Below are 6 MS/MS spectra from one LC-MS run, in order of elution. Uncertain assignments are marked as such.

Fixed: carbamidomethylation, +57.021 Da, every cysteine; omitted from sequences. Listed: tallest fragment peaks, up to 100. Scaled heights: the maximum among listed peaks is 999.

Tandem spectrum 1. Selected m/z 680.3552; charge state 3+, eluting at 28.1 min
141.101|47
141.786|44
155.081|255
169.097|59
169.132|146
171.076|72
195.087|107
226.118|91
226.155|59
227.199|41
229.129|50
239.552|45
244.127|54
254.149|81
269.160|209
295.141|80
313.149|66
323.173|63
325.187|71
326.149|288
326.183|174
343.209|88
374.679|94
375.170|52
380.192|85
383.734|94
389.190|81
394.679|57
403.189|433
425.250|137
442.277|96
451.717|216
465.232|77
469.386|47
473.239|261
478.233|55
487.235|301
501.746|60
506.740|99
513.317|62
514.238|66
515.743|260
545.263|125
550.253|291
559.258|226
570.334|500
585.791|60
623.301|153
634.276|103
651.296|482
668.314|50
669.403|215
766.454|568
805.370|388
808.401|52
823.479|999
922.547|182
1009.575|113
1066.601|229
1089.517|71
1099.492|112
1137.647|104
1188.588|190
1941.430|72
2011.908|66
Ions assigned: PA-CO internal 141.101 | PG internal 155.081 | PA internal 169.097 | b2 195.087 | GPA internal 226.118 | VGP internal 254.149 | y2-NH3 269.160 | PAGS internal 313.149 | PGPA internal 323.173 | PVGA internal 325.187 | b6^2+ 326.149 | y3-NH3 326.183 | y3 343.209 | b7^2+ 374.679 | PGPAG internal 380.192 | y8^2+ 383.734 | b8-NH3^2+ 394.679 | b8^2+ 403.189 | y4-NH3 425.250 | y4 442.277 | b9^2+ 451.717 | b4 465.232 | b10-H2O^2+ 478.233 | b10^2+ 487.235 | b11-H2O^2+ 506.740 | y5 513.317 | b11^2+ 515.743 | b12-H2O^2+ 550.253 | b12^2+ 559.258 | y6 570.334 | a6 623.301 | b6-NH3 634.276 | b6 651.296 | y7 669.403 | y8 766.454 | b8 805.370 | y9 823.479 | y10 922.547 | y11 1009.575 | y12 1066.601 | b12-H2O 1099.492 | y13 1137.647
Best candidate: HGNRGEPGPAGSVGPVGAVGPR[+14.0157], 85%; or another sequence or form, 15%
Observed mass: 2038.044 Da | Residues whose order the peaks leave open: H1-G2, N3-R4, G5-E6, G20-R22

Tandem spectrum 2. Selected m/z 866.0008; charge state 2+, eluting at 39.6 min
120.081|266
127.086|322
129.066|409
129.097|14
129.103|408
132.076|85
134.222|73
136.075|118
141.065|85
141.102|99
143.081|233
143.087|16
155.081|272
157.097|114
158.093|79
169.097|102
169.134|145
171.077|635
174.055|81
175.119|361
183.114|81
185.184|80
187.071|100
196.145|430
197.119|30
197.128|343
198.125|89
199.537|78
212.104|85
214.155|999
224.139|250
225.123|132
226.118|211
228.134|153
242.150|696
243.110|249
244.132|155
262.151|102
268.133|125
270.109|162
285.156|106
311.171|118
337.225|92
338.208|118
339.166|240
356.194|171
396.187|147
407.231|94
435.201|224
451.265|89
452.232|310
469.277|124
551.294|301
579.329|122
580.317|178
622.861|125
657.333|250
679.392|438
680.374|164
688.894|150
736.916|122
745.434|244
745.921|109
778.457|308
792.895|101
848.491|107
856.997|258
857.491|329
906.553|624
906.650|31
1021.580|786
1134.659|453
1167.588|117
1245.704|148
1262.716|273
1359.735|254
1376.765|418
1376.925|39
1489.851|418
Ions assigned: y1-NH3 158.093 | y1 175.119 | a2 214.155 | b2-H2O 224.139 | b2-NH3 225.123 | LN internal 228.134 | b2 242.150 | NQ internal 243.110 | y2 262.151 | b3-H2O 337.225 | b3-NH3 338.208 | LNQ internal 356.194 | y3-NH3 435.201 | b4-H2O 451.265 | b4 469.277 | y4 551.294 | b5-H2O 579.329 | y10-H2O^2+ 622.861 | y5 679.392 | y11-NH3^2+ 680.374 | y11^2+ 688.894 | y12-NH3^2+ 736.916 | y12^2+ 745.434 | y6 778.457 | precursor-H2O^2+ 856.997 | precursor-NH3^2+ 857.491 | y7 906.553 | y8 1021.580 | y9 1134.659 | y10-NH3 1245.704 | y10 1262.716 | y11-NH3 1359.735 | y11 1376.765 | y12 1489.851
Best candidate: QILNQIDKVKVW[+3.9949]SR, 90%
Observed mass: 1729.987 Da | Residues whose order the peaks leave open: Q1-I2, V11-W12

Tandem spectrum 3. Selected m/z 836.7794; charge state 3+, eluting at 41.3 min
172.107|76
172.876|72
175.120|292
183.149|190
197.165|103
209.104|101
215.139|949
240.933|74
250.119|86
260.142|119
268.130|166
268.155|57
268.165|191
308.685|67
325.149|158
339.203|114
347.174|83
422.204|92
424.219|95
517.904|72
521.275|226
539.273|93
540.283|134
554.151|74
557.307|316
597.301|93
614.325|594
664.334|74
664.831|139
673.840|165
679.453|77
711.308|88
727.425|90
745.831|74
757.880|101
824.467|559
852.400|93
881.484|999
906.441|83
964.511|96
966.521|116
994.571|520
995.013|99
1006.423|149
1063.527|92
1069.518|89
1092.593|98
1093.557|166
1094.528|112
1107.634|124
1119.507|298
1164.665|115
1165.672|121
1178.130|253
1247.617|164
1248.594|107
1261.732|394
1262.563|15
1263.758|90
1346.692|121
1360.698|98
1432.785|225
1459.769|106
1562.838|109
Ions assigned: y1 175.120 | b3-H2O 250.119 | b3 268.130 | PGL internal 268.165 | b4 325.149 | b5 422.204 | P[+15.9949]GPVG internal 424.219 | b6 521.275 | y5-NH3 540.283 | y5 557.307 | y6-NH3 597.301 | y6 614.325 | b17^2+ 757.880 | y8 824.467 | y9 881.484 | y10 994.571 | y23^2+ 1092.593 | y11 1107.634 | y12 1164.665 | y12 iso1 1165.672 | b14 1247.617 | y13 1261.732 | y15 1432.785
Best candidate: GPP[+15.9949]GPVGPSGKEGNPGLLGPIGP[+15.9949]P[+15.9949]GVR, 70%; or another sequence or form, 30%
Observed mass: 2507.316 Da

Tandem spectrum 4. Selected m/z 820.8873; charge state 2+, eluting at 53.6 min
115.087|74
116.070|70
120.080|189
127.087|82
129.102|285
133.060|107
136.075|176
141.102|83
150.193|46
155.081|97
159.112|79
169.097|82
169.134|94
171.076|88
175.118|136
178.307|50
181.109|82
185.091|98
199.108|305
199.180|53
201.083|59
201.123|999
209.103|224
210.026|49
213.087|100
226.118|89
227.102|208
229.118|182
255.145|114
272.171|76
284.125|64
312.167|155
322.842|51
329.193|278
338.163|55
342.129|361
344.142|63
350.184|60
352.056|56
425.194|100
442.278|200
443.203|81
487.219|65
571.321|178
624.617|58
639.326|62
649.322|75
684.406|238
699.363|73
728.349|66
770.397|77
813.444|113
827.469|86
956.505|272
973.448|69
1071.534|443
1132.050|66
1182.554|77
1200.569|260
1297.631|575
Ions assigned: GP-CO internal 127.087 | GP internal 155.081 | y1 175.118 | DP-CO internal 185.091 | PE-CO internal 199.108 | a2 201.123 | DP internal 213.087 | PE internal 227.102 | b2 229.118 | y2-NH3 255.145 | y2 272.171 | y3-NH3 312.167 | y3 329.193 | DPE internal 342.129 | b3 344.142 | y4 442.278 | y5 571.321 | y11^2+ 649.322 | y6 684.406 | y7 813.444 | y8 956.505 | y9 1071.534 | y10-H2O 1182.554 | y10 1200.569 | y11 1297.631
Best candidate: DIDPEDE[+14.0157]ELELGPR, 60%; or DIDPEDEE[+14.0157]LELGPR, 25%
The peaks do not settle the modification site.
Observed mass: 1639.760 Da

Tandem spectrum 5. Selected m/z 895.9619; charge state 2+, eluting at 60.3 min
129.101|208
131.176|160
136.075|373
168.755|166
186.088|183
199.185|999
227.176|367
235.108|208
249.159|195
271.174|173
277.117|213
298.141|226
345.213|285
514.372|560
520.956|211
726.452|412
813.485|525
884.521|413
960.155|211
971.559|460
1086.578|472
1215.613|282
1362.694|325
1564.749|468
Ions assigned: b2 227.176 | y2-NH3 271.174 | FE internal 277.117 | y4 514.372 | y6 726.452 | y7 813.485 | y8 884.521 | y9 971.559 | y10 1086.578 | y11 1215.613 | y12 1362.694 | y14 1564.749
Best candidate: ILSDFEDSASPDLLVR[+14.0157], 75%; or ILSDFEDSASPD[+14.0157]LLVR, 10%; or another sequence or form, 15%
The peaks do not settle the modification site.
Observed mass: 1789.909 Da

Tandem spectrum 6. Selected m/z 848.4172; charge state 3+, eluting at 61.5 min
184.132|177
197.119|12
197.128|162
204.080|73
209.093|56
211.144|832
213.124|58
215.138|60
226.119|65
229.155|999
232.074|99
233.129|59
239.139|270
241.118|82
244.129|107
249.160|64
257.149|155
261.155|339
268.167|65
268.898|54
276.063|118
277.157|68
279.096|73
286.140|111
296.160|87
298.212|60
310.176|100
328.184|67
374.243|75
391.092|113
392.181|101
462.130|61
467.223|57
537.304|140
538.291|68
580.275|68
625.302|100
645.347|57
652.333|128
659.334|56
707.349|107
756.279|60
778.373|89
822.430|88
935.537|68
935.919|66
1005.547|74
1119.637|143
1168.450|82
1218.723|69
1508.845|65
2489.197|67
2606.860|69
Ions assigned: none made
Best candidate: no confident match
Observed mass: 2542.230 Da

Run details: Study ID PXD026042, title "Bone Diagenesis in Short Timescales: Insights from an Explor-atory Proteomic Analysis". Derived from Rattus rattus. The protein sample was treated with trypsin for digestion. Instrument | Q Exactive HF.